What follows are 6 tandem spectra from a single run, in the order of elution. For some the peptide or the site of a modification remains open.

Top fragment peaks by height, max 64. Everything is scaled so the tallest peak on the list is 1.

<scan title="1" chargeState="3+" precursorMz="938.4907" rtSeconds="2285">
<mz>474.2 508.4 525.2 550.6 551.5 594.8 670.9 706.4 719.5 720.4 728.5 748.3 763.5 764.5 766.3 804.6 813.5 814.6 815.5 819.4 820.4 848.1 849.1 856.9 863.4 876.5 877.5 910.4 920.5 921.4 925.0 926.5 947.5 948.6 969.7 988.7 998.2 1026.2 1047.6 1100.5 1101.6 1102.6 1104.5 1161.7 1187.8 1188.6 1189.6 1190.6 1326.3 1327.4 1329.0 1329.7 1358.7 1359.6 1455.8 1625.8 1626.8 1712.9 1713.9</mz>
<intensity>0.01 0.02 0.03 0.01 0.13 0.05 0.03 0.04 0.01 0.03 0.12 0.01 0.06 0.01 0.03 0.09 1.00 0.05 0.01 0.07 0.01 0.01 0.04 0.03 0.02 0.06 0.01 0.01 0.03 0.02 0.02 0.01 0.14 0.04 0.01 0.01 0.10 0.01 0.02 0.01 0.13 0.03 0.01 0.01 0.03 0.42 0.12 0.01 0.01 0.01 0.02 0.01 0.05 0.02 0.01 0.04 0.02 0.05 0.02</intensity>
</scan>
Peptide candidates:
1. (+304.21)-GETGAVGAP(+15.99)GAP(+15.99)GPP(+15.99)GSP(+15.99)GPAGPTGK(+304.21) (confidence 65%)
2. (+304.21)-GETGAVGAP(+15.99)GAP(+15.99)GP(+15.99)PGSP(+15.99)GPAGPTGK(+304.21) (confidence 5%)
Localization is not certain.
Assigned peaks for the leading candidate: 551.5 y9(2+), 706.4 y4, 720.4 b5, 728.5 b14(2+) or y13(2+), 763.5 y5, 764.5 y5 M+1, 804.6 b16-H2O(2+) or y15-H2O(2+), 813.5 y15(2+) or b16(2+), 819.4 b6, 820.4 b6 M+1, 849.1 y16(2+), 856.9 b17(2+), 876.5 b7, 877.5 b7 M+1, 947.5 b8, 948.6 b8 M+1, 998.2 y20(2+), 1047.6 y21(2+), 1101.6 y9, 1188.6 y10 or b11, 1712.9 b17, 1713.9 b17 M+1

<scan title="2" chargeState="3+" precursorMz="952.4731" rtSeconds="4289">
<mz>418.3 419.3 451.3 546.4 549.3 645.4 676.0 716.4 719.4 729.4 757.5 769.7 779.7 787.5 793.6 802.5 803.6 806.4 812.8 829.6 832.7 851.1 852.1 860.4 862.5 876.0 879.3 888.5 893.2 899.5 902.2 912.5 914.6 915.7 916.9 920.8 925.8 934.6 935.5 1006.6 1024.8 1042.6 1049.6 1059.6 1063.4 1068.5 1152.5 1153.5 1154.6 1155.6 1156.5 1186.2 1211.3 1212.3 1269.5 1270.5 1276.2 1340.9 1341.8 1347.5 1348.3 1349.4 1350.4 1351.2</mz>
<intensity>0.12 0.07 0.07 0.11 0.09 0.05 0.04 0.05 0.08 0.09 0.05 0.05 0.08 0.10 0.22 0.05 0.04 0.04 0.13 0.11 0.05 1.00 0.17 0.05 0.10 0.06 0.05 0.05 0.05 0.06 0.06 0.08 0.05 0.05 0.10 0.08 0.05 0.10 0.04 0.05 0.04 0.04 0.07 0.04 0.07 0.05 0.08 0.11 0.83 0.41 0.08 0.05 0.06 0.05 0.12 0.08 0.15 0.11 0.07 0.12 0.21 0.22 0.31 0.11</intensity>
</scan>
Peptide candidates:
1. (+304.21)-EDAVSFAEK(+304.21)N(+0.98)GWSYDIEER selected as M+1 (confidence 90%)
Modifications: a TMTpro tag on the N-terminus, a TMTpro tag on K9 and deamidation on N10
Formula: C114[13C]14H190N26[15N]4O43
Bonds covered: 8 of 18
Species: Homo sapiens
Assigned peaks: 546.4 y4, 549.3 b2, 719.4 b4, 793.6 b9(2+), 851.1 b10(2+), 1006.6 b7-H2O, 1068.5 y15(2+), 1153.5 b8 or y17(2+), 1154.6 y9, 1155.6 y9 M+1, 1211.3 y18(2+), 1269.5 y10, 1270.5 y10 M+1, 1276.2 b17(2+), 1340.9 b18(2+)

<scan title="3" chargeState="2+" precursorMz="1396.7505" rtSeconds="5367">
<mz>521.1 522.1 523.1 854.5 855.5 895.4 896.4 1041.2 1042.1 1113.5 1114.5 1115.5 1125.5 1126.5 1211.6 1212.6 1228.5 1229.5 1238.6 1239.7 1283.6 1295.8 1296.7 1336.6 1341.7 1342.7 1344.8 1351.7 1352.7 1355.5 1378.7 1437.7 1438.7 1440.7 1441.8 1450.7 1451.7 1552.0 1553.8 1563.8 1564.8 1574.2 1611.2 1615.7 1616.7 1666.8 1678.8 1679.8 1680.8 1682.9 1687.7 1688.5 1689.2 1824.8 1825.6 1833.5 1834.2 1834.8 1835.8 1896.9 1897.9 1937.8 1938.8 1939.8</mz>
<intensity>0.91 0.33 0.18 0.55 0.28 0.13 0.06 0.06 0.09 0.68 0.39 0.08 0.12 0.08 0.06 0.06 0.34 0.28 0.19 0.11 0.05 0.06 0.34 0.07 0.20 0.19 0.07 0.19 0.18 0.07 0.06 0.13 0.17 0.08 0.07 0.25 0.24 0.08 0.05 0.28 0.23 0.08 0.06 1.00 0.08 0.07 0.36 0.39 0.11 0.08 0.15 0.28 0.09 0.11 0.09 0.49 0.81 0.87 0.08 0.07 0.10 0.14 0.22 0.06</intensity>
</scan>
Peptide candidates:
1. (+304.21)-TLSSSDTELLVLN(+0.98)GSDPVAEVAIR selected as M+1 (confidence 70%)
Assigned peaks: 854.5 y8, 855.5 y8 M+1, 895.4 b6, 896.4 b6 M+1, 1113.5 y11, 1114.5 y11 M+1, 1125.5 b8, 1126.5 b8 M+1, 1211.6 y12-NH3, 1228.5 y12, 1229.5 y12 M+1, 1238.6 b9, 1239.7 b9 M+1, 1341.7 y13, 1342.7 y13 M+1, 1351.7 b10, 1352.7 b10 M+1, 1440.7 y14, 1441.8 y14 M+1, 1450.7 b11, 1451.7 b11 M+1, 1553.8 y15, 1563.8 b12, 1564.8 b12 M+1, 1666.8 y16, 1678.8 b13, 1679.8 b13 M+1, 1896.9 y18, 1897.9 y18 M+1, 1937.8 b16

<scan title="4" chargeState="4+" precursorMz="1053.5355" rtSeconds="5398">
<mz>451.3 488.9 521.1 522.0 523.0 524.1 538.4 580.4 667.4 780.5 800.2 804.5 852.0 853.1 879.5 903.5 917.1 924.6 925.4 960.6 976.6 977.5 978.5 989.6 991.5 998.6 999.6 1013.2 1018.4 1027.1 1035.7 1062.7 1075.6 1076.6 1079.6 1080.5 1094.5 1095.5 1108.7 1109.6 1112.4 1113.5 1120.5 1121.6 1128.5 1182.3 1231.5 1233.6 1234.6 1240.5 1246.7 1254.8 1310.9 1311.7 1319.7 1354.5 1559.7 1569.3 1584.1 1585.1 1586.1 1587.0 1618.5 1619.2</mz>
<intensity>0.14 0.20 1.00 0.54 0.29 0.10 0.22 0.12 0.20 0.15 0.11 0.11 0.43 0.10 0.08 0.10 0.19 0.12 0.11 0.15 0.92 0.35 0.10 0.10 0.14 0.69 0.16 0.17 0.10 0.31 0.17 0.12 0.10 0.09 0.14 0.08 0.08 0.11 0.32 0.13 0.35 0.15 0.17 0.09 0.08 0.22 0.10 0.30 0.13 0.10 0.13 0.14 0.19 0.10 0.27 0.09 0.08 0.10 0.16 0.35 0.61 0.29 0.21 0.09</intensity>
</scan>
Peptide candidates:
1. (+304.21)-N(+0.98)GQESGLEIGTDTIQFGAPASN(+0.98)GNENEVVPVLSEK(+304.21) (confidence 55%)
2. (+304.21)-N(+0.98)GQESGLEIGTDTIQFGAPASNGNEN(+0.98)EVVPVLSEK(+304.21) (confidence 15%)
3. (+304.21)-N(+0.98)GQESGLEIGTDTIQFGAPASNGN(+0.98)ENEVVPVLSEK(+304.21) (confidence 15%)
Localization is not certain.
Species: Homo sapiens
Assigned peaks for the leading candidate: 451.3 y1, 488.9 y6(2+), 538.4 y7(2+), 580.4 y2, 667.4 y3, 780.5 y4, 879.5 y5, 917.1 y14(2+), 960.6 y15(2+), 976.6 y6, 977.5 y6 M+1, 991.5 b7, 998.6 b16(2+), 1027.1 b17(2+), 1062.7 b18(2+), 1075.6 y7, 1108.7 y19(2+), 1120.5 b8, 1121.6 b8 M+1, 1182.3 y20(2+), 1233.6 b9, 1234.6 b9 M+1, 1559.7 b28-H2O(2+), 1618.5 b29(2+)

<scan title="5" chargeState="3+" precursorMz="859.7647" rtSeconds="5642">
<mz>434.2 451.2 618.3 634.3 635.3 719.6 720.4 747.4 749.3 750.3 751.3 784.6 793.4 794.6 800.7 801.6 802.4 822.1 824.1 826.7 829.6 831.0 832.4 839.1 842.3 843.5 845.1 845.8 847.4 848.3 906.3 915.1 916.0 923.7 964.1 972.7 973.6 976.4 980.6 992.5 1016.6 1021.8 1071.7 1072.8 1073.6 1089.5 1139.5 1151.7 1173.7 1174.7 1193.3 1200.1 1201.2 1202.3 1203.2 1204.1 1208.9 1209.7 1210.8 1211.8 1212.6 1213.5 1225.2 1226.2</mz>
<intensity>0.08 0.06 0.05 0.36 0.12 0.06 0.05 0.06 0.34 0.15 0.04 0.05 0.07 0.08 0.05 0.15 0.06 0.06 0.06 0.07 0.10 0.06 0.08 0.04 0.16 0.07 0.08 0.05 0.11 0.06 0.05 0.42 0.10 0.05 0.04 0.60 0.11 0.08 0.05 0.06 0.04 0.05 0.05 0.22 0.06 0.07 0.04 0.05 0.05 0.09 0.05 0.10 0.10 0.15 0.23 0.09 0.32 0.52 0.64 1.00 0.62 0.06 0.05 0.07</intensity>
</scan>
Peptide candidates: no reliable match

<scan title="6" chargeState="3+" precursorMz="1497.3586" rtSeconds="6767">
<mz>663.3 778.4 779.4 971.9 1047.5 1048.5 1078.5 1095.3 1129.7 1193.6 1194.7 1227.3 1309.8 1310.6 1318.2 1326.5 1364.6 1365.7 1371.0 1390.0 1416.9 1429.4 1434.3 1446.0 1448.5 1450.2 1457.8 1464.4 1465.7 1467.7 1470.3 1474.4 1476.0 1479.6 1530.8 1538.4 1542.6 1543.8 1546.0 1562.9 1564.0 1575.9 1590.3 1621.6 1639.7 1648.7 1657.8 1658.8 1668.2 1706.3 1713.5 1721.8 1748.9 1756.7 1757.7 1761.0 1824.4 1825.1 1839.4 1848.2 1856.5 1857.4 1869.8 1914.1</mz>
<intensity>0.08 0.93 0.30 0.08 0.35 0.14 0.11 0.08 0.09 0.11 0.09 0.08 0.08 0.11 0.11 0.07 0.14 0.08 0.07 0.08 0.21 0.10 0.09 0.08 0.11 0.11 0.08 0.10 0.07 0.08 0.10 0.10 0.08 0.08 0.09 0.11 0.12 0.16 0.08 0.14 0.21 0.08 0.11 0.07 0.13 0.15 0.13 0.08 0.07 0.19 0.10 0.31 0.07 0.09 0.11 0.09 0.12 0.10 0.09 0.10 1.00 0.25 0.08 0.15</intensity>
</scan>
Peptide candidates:
1. (+304.21)-SRDN(+0.98)GPDGMEPEGVIESNWNEIVDSFDDM(+15.99)NLSESLLR selected as M+2 (confidence 80%)
2. (+304.21)-SRDNGPDGMEPEGVIESNWNEIVDSFDDM(+15.99)NLSESLLR selected as M+3 (confidence 5%)
The 1 Da shift has two readings: isotope or deamidation.
Species: Homo sapiens
Assigned peaks for the leading candidate: 663.3 b3, 778.4 b4, 779.4 b4 M+1, 1047.5 b7, 1048.5 b7 M+1, 1078.5 y9, 1193.6 y10, 1194.7 y10 M+1, 1364.6 b10, 1365.7 b10 M+1, 1450.2 y25(2+), 1542.6 y13, 1562.9 y27(2+), 1657.8 y14, 1658.8 y14 M+1, 1756.7 y15, 1757.7 y15 M+1, 1869.8 y16

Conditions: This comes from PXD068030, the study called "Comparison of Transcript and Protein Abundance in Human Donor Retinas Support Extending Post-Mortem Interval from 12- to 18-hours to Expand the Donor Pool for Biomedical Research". Sample: Homo sapiens. The sample: material: retina (macular punch inferior to fovea); mixed in multiplex: post-mortem interval 12 h and 18 h, 7 donors; fraction: high pH fraction 21% acetonitrile. Cleavage enzyme: trypsin. Instrument and fragmentation method: Orbitrap Eclipse, CID. Fragment m/z values are accurate only to about 0.5.